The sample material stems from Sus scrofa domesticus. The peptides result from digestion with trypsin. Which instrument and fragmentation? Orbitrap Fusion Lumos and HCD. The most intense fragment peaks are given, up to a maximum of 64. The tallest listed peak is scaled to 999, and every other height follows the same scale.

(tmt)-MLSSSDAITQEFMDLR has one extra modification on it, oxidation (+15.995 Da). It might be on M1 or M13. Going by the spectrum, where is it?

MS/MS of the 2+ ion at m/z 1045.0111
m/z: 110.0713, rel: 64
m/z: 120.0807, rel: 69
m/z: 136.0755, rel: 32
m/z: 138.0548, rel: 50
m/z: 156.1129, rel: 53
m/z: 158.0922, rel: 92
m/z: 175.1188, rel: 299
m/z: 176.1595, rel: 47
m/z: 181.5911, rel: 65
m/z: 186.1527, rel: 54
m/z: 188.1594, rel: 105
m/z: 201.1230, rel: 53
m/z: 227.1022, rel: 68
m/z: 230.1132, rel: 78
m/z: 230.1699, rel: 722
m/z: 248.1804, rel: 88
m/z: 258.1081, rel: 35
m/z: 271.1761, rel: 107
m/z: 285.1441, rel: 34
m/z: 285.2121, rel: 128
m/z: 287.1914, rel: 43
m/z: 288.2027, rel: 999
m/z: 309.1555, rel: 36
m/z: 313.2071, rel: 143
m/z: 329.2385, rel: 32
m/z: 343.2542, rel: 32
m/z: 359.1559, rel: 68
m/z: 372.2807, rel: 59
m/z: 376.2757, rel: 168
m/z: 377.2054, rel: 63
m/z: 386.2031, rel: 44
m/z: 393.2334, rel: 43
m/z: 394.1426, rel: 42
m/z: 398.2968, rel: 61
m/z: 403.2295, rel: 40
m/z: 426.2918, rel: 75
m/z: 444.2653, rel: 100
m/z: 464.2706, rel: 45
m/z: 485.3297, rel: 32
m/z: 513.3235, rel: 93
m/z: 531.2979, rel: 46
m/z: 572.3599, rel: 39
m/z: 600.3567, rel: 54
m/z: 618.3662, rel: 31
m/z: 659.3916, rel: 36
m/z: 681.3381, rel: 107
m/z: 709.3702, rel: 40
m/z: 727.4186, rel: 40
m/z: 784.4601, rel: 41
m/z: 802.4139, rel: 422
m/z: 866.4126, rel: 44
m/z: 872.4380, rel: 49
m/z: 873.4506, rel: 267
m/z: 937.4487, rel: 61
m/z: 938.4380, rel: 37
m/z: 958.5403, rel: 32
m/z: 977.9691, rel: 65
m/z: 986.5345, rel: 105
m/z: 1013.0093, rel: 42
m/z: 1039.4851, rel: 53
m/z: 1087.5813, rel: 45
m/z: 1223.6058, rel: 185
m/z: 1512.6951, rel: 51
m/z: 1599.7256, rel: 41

The modification resides on M1; written in full, (tmt)-M(ox)LSSSDAITQEFMDLR. M1 fits b1 at 377.2054, y5 at 681.3381 and y10 at 1223.6058; the alternative, M13, fails to.

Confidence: very strong, 99%
Assignments: 120.0807: imm(F); 158.0922: y1-NH3; 175.1188: y1; 230.1699: cleaved tag; 271.1761: y2-NH3; 288.2027: y2; 359.1559: int. TQE; 377.2054: b1; 386.2031: y3-NH3; 394.1426: int. FMD; 403.2295: y3; 426.2918: b2-CH4SO; 513.3235: b3-CH4SO; 600.3567: b4-CH4SO; 681.3381: y5; 802.4139: b6-CH4SO; 866.4126: b6; 873.4506: b7-CH4SO; 937.4487: b7; 938.4380: y7; 986.5345: b8-CH4SO; 1013.0093: prec-CH4SO++; 1039.4851: y8; 1087.5813: b9-CH4SO; 1223.6058: y10; 1512.6951: y13; 1599.7256: y14